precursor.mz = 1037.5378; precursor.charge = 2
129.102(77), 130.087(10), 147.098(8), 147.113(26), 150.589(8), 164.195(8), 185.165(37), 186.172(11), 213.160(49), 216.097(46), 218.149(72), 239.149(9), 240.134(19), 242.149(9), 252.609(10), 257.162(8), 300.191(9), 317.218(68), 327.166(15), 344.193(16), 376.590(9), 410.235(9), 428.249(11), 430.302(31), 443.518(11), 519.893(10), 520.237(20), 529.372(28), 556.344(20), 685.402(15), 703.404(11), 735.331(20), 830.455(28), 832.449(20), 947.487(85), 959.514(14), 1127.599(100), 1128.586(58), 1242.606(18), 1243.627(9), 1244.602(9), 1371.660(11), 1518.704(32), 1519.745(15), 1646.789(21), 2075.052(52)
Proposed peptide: LVSQKFEDPAEGEDVLVAK, confident
Modified residues: none; Formula: C92H148N22O32; Calculated mass: 2073.0630 Da; Precursor error: -0.9 ppm; Matched intensity: 75%; Bonds covered: 14 of 18; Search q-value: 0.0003; Observed mass: 2073.061 Da; Order not fixed by the main ion series: L1-V2, P9-A10, G12-D14
Labelled peaks: y1-H2O = 129.102, y1-NH3 = 130.087, y1 = 147.113, a2 = 185.165, b2 = 213.160, int. SQ = 216.097, y2 = 218.149, int. QK = 257.162, b3 = 300.191, y3 = 317.218, int. SQK = 344.193, b4-H2O = 410.235, b4 = 428.249, y4 = 430.302, int. KFED = 520.237, y5 = 529.372, b5 = 556.344, b6-H2O = 685.402, b6 = 703.404, y8 = 830.455, b7 = 832.449, b8 = 947.487, y9 = 959.514, y11 = 1127.599, y12 = 1242.606, b11 = 1244.602, y13 = 1371.660, y14 = 1518.704

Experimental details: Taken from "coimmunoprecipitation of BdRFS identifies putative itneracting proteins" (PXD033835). Source organism: Brachypodium distachyon. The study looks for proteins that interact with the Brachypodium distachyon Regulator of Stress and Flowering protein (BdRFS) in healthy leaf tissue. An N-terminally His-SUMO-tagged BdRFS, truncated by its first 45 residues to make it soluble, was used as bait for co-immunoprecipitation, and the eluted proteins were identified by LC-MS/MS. Sample conditions: material: leaf; health: healthy; extract: co-immunoprecipitation eluate, in-gel trypsin digest. Peptides were generated by digestion with trypsin. Mass spectrometer: Q Exactive HF. Note that fragments of known charge are reported as if singly charged.